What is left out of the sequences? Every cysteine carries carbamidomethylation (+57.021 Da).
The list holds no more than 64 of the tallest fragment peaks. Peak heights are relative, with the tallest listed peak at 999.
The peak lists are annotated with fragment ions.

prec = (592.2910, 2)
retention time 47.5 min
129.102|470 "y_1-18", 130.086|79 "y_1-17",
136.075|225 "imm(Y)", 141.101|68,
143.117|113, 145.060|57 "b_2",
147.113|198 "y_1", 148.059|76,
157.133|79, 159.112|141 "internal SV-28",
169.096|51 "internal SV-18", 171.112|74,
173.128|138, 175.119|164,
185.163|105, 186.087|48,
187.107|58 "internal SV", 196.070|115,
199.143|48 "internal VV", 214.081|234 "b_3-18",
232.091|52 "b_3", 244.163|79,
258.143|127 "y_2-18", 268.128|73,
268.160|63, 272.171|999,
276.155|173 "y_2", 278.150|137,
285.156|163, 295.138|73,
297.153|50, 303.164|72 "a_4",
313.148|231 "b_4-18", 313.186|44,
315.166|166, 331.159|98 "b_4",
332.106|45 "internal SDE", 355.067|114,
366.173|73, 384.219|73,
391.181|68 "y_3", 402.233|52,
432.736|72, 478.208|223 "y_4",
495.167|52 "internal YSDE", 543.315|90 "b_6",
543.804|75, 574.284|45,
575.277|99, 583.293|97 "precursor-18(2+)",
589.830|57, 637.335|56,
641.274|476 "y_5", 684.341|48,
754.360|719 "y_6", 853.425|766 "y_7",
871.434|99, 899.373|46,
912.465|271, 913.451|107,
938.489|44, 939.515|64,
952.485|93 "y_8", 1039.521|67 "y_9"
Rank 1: GSSVVLYSDEK, confident
Error: -7.9 ppm; Share of listed intensity explained: 54%; Taxon: Cricetulus griseus; Residues the ladder does not order: G1-S2

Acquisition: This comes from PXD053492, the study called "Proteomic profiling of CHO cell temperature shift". The origin of the sample is Cricetulus griseus. Cells were lysed in RIPA buffer with sonication, then digested with trypsin by semi-automated SP3. Peptides were separated by nano C18 reversed-phase LC with a 150 min gradient and analysed by Orbitrap DDA (top 20 HCD) in positive mode. Proteolysis: trypsin. Note that the data were acquired on Orbitrap Eclipse with HCD fragmentation.